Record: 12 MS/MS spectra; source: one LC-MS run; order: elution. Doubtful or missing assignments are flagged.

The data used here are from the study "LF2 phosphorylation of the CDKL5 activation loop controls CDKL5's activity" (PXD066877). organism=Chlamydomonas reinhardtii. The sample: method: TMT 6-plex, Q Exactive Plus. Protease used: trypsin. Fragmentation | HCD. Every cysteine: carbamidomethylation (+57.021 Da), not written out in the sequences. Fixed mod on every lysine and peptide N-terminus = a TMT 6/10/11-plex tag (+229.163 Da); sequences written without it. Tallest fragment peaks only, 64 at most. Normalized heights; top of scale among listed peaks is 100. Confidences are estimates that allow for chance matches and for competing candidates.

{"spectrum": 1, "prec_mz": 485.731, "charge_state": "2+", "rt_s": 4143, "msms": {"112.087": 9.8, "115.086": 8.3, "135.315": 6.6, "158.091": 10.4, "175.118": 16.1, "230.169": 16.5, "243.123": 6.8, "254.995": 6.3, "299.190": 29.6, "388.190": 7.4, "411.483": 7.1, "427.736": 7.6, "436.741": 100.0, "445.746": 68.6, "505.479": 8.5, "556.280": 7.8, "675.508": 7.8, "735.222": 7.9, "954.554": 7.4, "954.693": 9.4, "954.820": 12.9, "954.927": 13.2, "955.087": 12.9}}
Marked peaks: nothing assigned
Proposed peptide: unknown

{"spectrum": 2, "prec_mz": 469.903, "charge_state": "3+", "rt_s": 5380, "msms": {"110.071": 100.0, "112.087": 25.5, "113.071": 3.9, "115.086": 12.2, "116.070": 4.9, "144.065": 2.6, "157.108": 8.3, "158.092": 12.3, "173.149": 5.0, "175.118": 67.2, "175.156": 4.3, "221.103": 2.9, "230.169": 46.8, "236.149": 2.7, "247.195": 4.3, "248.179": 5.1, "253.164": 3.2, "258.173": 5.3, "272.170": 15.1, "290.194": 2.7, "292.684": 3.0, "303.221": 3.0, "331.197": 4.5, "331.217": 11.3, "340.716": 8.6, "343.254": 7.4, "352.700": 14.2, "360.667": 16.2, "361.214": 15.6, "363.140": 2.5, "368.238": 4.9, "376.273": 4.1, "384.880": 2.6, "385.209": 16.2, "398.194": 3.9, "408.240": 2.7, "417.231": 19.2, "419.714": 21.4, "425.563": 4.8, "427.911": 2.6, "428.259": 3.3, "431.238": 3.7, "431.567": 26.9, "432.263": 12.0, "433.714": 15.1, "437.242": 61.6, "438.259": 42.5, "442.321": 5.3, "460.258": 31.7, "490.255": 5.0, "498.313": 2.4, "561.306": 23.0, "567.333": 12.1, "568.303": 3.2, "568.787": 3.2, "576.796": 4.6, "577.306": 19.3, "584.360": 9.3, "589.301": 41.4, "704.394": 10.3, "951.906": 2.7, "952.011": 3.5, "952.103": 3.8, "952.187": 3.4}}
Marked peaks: 175.118: y1+ +R, 258.173: y4++ +ALR, 331.217: b1+ +T, 460.258: b2+ +E, 589.301: b3+ +E, 157.108: y1-H2O+, 158.092: y1-NH3+, 498.313: y4-NH3+, 584.360: y5-H3PO4+, 292.684: y5-H3PO4++, 361.214: y6-H3PO4++, 398.194: b5-H3PO4++, 433.714: b6-H3PO4++, 490.255: b7-H3PO4++, 568.303: b8-H3PO4++, 303.221: a1+, 432.263: a2+, 561.306: a3+, 437.242: precursor-H3PO4+++, 110.071: immonium H, 112.087: immonium R-NH3, 230.169: intact tag
Proposed peptide: TEEHS[Phospho]ALRR (0.98)
Modifications: phosphorylation on S5
Formula: C52[13C]4H96N18[15N]O21P
Calculated monoisotopic mass: 1406.6870 Da
Backbone bonds with an ion: 5 of 8

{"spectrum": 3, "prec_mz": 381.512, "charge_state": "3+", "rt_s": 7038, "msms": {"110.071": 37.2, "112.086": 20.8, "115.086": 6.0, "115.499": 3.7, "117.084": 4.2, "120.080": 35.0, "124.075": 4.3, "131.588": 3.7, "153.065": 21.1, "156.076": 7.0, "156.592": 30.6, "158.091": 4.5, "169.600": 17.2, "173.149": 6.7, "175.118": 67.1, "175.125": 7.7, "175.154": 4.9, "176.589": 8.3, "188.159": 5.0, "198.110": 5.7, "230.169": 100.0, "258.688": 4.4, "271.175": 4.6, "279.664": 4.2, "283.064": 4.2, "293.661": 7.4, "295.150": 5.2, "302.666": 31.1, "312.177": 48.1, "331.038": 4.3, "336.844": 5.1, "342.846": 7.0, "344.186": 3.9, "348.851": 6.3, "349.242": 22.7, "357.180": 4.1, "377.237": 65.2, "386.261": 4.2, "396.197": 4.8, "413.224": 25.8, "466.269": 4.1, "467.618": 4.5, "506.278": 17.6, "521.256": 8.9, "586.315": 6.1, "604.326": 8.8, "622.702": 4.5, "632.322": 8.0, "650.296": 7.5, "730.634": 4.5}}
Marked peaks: 175.118: y1+ +R, 312.177: y2+ +H, 156.592: y2++, 413.224: y3+ +T, 377.237: b1+ +F, 506.278: b2+ +E, 158.091: y1-NH3+, 295.150: y2-NH3+, 396.197: y3-NH3+, 198.110: y3-H2O++, 632.322: b4-H3PO4+, 349.242: a1+, 348.851: precursor-H3PO4+++, 110.071: immonium H, 112.086: immonium R-NH3, 120.080: immonium F, 230.169: intact tag
Proposed peptide: FES[Phospho]GTHR (0.65)

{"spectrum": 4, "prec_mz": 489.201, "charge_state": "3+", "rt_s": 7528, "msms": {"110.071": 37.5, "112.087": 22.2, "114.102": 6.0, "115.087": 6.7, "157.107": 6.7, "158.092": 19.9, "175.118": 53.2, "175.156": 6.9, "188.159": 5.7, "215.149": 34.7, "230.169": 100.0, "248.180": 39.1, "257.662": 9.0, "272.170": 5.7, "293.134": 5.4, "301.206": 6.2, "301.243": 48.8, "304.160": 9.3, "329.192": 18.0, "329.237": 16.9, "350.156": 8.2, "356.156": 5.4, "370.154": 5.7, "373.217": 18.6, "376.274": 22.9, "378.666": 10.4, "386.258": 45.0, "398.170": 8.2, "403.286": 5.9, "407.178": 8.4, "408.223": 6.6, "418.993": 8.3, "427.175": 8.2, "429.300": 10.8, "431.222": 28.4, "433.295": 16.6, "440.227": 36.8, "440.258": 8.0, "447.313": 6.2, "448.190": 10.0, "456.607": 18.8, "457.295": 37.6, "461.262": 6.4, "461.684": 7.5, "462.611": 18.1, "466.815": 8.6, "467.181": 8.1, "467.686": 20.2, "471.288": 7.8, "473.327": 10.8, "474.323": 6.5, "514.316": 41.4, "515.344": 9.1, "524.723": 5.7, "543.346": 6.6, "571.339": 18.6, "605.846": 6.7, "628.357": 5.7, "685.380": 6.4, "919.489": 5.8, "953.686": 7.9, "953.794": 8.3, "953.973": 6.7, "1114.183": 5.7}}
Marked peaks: nothing assigned
Proposed peptide: unknown

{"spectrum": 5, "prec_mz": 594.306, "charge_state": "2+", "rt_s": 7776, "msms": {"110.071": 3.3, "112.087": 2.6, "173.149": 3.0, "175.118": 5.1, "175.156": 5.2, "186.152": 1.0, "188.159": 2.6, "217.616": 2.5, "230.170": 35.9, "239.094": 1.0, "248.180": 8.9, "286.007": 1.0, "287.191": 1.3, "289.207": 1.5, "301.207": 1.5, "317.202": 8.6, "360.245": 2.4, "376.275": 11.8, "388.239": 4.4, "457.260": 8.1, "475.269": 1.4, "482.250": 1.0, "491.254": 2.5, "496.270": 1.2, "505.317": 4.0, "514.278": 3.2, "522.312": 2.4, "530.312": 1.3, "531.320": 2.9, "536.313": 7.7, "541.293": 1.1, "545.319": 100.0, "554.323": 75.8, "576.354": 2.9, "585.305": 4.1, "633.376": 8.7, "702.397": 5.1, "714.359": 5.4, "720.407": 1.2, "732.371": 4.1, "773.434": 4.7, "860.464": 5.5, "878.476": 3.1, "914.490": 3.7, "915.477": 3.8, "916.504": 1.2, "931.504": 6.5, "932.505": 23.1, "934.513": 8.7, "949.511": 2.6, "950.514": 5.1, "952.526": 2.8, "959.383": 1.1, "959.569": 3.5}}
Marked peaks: 376.275: y1+ +K, 505.317: y2+ +E, 576.354: y3+ +A, 633.376: y4+ +G, 317.202: b1+ +S, 388.239: b2+ +A, 702.397: y5-H3PO4+, 773.434: y6-H3PO4+, 457.260: b3-H3PO4+, 514.278: b4-H3PO4+, 714.359: b6-H3PO4+, 289.207: a1+, 360.245: a2+, 545.319: precursor-H3PO4++, 585.305: precursor-H2O++, 230.170: intact tag
Proposed peptide: SAS[Phospho]GAEK (0.90)
Modifications: phosphorylation on S3
Formula: C41[13C]8H85N10[15N]2O19P
Calculated monoisotopic mass: 1186.6001 Da
Backbone bonds with an ion: 6 of 6

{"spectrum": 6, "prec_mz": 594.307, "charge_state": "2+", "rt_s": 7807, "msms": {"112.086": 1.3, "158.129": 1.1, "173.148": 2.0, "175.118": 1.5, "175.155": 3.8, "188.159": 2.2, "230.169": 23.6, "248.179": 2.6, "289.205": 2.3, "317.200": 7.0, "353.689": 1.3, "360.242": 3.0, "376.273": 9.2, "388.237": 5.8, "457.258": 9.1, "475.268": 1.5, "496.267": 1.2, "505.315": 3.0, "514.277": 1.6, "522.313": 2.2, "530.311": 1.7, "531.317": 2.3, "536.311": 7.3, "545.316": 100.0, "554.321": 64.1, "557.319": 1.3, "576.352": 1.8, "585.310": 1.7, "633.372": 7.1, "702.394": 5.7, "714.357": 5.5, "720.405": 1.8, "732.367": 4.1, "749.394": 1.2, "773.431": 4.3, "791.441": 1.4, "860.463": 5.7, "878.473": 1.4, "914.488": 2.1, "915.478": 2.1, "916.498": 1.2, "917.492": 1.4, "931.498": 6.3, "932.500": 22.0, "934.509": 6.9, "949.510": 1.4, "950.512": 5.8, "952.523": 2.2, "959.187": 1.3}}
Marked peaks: 376.273: y1+ +K, 505.315: y2+ +E, 576.352: y3+ +A, 633.372: y4+ +G, 317.200: b1+ +S, 388.237: b2+ +A, 702.394: y5-H3PO4+, 773.431: y6-H3PO4+, 457.258: b3-H3PO4+, 514.277: b4-H3PO4+, 585.310: b5-H3PO4+, 714.357: b6-H3PO4+, 289.205: a1+, 360.242: a2+, 545.316: precursor-H3PO4++, 230.169: intact tag
Proposed peptide: SAS[Phospho]GAEK (0.98)
Modifications: phosphorylation on S3
Formula: C41[13C]8H85N10[15N]2O19P
Calculated monoisotopic mass: 1186.6001 Da
Backbone bonds with an ion: 6 of 6

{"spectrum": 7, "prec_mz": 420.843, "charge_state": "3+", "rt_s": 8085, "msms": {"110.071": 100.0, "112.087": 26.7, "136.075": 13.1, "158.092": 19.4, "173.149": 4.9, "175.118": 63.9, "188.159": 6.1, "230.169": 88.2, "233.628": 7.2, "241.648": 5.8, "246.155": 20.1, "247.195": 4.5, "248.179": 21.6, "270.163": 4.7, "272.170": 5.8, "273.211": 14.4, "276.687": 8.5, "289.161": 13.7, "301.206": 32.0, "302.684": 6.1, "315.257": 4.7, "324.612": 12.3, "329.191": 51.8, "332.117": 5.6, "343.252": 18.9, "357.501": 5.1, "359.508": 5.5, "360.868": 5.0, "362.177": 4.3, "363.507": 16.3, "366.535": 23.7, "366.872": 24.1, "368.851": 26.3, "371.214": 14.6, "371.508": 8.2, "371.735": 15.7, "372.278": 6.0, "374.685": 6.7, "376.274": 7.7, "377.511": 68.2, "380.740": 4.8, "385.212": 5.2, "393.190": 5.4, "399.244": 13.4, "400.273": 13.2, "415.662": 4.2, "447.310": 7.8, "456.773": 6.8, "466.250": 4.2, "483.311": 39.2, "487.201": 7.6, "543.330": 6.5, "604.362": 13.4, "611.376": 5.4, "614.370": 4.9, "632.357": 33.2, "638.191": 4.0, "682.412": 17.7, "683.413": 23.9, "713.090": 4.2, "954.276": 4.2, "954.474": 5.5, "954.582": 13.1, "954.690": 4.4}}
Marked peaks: nothing assigned
Proposed peptide: unknown

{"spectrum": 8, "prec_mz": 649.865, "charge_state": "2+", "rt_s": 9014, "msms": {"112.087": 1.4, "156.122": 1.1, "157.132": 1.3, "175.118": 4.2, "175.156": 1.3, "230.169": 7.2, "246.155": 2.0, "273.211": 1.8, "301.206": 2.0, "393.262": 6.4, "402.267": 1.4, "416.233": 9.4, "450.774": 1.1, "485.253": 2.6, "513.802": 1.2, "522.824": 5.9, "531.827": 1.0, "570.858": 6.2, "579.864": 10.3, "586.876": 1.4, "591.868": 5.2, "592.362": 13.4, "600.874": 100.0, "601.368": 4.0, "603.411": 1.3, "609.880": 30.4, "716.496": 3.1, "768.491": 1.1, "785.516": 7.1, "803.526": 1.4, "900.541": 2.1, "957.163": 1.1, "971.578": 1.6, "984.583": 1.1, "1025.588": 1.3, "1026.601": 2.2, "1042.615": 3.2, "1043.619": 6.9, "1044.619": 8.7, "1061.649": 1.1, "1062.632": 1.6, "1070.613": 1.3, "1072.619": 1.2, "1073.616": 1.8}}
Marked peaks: 175.118: y1+ +R, 246.155: y2+ +A, 603.411: y3+ +K, 716.496: y4+ +L, 301.206: b1+ +A, 416.233: b2+ +D, 785.516: y5-H3PO4+, 393.262: y5-H3PO4++, 900.541: y6-H3PO4+, 450.774: y6-H3PO4++, 485.253: b3-H3PO4+, 273.211: a1+, 600.874: precursor-H3PO4++, 112.087: immonium R-NH3, 230.169: intact tag
Proposed peptide: ADS[Phospho]LKAR (0.95)
Modifications: phosphorylation on S3
Formula: C47[13C]8H98N13[15N]2O18P
Calculated monoisotopic mass: 1297.7161 Da
Backbone bonds with an ion: 6 of 6

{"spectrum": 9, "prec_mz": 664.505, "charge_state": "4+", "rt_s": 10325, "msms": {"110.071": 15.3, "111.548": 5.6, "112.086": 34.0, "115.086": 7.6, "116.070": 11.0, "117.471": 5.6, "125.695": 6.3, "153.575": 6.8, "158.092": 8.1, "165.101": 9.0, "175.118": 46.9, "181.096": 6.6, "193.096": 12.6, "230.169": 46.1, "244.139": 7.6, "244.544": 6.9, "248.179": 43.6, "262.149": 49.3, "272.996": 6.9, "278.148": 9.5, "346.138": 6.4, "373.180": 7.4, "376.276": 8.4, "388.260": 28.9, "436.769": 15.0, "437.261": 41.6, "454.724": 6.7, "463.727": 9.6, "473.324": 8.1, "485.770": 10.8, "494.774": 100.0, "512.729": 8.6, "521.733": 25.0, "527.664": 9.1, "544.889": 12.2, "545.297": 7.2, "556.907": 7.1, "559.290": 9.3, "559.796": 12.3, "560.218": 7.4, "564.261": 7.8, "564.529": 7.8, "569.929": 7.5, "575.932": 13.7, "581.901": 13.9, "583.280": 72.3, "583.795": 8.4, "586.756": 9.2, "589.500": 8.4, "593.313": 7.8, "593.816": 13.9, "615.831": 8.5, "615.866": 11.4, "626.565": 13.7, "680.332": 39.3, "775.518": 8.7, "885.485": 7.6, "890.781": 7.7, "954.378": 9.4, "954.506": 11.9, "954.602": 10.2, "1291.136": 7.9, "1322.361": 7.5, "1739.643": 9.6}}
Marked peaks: nothing assigned
Proposed peptide: none found

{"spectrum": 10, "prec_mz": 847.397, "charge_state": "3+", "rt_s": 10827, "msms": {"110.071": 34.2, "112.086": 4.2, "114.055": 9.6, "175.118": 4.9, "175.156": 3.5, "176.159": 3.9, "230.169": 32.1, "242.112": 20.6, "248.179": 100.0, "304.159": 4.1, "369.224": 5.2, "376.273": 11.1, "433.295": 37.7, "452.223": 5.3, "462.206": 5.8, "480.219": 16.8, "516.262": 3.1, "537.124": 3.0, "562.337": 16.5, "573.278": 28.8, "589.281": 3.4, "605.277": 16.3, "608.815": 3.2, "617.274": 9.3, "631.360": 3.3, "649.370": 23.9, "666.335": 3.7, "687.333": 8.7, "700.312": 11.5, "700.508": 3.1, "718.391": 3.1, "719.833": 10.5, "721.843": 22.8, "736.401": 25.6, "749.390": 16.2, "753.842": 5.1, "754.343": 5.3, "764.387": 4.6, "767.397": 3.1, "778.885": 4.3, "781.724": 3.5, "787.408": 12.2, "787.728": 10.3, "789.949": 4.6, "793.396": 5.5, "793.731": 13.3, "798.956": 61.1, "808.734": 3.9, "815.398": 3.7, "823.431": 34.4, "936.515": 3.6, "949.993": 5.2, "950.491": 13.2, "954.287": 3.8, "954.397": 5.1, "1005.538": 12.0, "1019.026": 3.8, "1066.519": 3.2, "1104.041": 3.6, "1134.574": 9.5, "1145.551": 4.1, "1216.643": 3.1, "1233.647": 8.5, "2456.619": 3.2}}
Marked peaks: nothing assigned
Proposed peptide: no peptide assigned

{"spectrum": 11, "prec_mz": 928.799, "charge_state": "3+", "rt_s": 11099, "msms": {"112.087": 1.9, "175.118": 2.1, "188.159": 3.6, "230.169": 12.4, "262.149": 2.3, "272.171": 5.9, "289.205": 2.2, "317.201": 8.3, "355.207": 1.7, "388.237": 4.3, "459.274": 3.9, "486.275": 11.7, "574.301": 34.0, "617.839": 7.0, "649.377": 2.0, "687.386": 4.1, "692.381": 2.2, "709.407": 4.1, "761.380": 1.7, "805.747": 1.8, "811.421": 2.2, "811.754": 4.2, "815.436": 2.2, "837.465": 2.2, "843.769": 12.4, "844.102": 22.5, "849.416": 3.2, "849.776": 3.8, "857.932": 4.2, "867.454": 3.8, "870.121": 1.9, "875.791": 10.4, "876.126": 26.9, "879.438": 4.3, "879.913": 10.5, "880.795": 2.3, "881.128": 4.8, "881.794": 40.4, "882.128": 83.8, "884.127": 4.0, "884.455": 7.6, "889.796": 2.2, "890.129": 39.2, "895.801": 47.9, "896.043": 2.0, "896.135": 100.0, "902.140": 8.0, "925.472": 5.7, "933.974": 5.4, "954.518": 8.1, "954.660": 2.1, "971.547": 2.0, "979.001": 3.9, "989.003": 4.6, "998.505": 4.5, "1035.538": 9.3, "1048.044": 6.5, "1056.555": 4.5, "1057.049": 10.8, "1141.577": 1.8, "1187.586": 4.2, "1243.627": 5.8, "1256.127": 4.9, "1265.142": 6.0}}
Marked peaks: nothing assigned
Proposed peptide: unknown

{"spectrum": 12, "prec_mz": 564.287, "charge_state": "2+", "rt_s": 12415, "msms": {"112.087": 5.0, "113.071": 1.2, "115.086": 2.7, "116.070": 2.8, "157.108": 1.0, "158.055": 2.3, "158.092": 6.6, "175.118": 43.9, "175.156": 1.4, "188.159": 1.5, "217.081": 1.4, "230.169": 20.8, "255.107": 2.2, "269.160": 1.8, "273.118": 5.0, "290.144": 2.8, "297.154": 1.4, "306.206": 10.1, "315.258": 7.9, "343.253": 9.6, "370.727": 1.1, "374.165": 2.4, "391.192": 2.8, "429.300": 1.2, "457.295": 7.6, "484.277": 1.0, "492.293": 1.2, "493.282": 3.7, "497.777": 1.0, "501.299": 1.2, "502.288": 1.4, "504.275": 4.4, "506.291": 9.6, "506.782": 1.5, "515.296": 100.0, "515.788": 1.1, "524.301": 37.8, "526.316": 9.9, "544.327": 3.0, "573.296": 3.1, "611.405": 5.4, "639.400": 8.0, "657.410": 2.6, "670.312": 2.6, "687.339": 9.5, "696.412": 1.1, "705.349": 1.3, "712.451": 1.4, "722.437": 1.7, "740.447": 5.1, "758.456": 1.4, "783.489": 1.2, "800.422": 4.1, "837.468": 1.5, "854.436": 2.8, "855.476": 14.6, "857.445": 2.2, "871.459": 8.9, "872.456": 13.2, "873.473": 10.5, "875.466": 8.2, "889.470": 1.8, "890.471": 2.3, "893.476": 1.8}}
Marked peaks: 175.118: y1+ +R, 290.144: y2+ +D, 391.192: y3+ +T, 504.275: y4+ +L, 343.253: b1+ +I, 457.295: b2+ +N, 157.108: y1-H2O+, 158.092: y1-NH3+, 273.118: y2-NH3+, 374.165: y3-NH3+, 573.296: y5-H3PO4+, 687.339: y6-H3PO4+, 526.316: b3-H3PO4+, 639.400: b4-H3PO4+, 740.447: b5-H3PO4+, 855.476: b6-H3PO4+, 315.258: a1+, 429.300: a2+, 515.296: precursor-H3PO4++, 217.081: internal TD, 112.087: immonium R-NH3, 230.169: intact tag
Proposed peptide: INS[Phospho]LTDR (0.90)
Modifications: phosphorylation on S3
Formula: C41[13C]4H80N12[15N]O18P
Calculated monoisotopic mass: 1126.5586 Da
Backbone bonds with an ion: 6 of 6